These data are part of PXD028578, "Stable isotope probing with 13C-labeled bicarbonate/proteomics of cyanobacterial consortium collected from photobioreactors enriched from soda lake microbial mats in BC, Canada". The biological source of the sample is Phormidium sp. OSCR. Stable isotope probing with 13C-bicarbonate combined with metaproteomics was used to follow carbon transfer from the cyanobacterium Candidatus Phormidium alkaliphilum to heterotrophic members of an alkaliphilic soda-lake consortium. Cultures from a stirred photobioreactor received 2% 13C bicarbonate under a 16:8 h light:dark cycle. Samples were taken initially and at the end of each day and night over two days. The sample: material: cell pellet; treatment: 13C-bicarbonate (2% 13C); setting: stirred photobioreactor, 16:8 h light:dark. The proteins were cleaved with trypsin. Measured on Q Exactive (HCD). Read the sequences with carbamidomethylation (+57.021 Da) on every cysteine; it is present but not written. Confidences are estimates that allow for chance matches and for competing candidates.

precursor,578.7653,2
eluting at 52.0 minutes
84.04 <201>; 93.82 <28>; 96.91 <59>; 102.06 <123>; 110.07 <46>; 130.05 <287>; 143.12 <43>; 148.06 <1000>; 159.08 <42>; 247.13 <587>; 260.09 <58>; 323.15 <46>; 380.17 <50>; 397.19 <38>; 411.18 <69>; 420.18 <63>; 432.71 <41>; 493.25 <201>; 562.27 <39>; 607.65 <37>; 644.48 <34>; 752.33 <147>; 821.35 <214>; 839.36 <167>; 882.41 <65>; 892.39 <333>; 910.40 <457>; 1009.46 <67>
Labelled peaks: {"148.06": "y_1", "247.13": "y_2", "323.15": "b_3", "380.17": "b_4", "493.25": "b_5", "752.33": "b_8", "839.36": "b_9", "420.18": "b_9++", "910.40": "b_10", "1009.46": "b_11", "130.05": "y_1-H2O", "562.27": "b_6-H2O", "821.35": "b_9-H2O", "411.18": "b_9-H2O++", "892.39": "b_10-H2O", "882.41": "a_10", "159.08": "int(SA)", "260.09": "int(SGD)", "84.04": "imm(E-H2O)", "102.06": "imm(E)", "110.07": "imm(H)"}
Top hit: ANHGLSGDSAVE
Confidence: 99%
Modified residues: none
Elemental formula: C46H73N15O20
Matched intensity: 94%
Bond coverage: 7 of 11
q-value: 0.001